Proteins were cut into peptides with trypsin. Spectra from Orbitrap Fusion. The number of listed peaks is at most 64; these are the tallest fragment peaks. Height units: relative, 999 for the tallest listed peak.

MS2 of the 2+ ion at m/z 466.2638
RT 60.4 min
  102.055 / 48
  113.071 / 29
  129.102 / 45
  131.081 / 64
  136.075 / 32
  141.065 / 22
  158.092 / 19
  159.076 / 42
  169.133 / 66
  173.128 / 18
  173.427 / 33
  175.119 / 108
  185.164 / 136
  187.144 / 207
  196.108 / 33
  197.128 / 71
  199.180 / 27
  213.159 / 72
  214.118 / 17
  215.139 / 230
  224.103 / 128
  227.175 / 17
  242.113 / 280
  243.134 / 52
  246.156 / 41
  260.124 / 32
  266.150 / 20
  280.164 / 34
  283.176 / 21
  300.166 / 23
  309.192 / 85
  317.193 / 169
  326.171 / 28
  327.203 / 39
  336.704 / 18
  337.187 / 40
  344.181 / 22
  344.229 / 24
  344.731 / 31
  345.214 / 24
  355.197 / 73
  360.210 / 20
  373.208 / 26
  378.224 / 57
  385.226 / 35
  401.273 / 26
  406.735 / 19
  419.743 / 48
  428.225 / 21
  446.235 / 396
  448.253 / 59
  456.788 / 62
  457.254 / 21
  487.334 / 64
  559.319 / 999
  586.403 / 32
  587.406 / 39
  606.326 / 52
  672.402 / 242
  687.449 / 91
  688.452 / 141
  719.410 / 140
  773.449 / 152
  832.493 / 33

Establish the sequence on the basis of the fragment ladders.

The precursor at m/z 466.2638, charge 2+, has a neutral mass of 930.513 Da.

y series, reading in from the C-terminus, initial value water plus a proton (19.018):
y1 175.119: +156.101 = R
y2 246.156: +71.037 = A
y3 317.193: +71.037 = A
y4 446.235: +129.042 = E
y5 559.319: +113.084 = L/I
y6 672.402: +113.083 = L/I
y7 773.449: +101.047 = T
Step from the final y ion to the whole peptide (MH+): 158.07 = perhaps A + S, or G + T (order unknown)

b ions in order from the N-terminus, measured from a proton (1.007):
b2 159.076: +158.069 = perhaps A + S, or G + T (order unknown)
b3 260.124: +101.048 = T
b4 373.208: +113.084 = L/I

The steps fix (158.069 Da)TLLEAAR, where a mass stands for residues that they leave open. Each L may be isoleucine.

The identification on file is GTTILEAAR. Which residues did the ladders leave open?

158.069 Da is GT, whose residues add up to 158.069.
Peptide mass: 930.513 Da (calculated).

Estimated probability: 0.99
Peaks accounted for:
- 559.32: y5
- 446.24: y4
- 242.11: b3-H2O
- 672.40: y6
- 215.14: int(TI)
- 187.14: int(TI-CO)
- 317.19: y3
- 773.45: y7
- 175.12: y1
- 355.20: b4-H2O
- 197.13: int(TI-H2O)
- 131.08: a2
- 378.22: y7-H2O++
- 243.13: int(LE)
- 102.06: immonium E
- 159.08: b2
- 246.16: y2
- 280.16: y5++
- 260.12: b3
- 199.18: int(IL-CO)
- 373.21: b4
- 345.21: a4
- 300.17: y3-NH3
- 141.07: b2-H2O
- 428.23: y4-H2O
- 457.25: p-H2O++
- 158.09: y1-NH3
- 336.70: y6++
- 227.18: int(IL)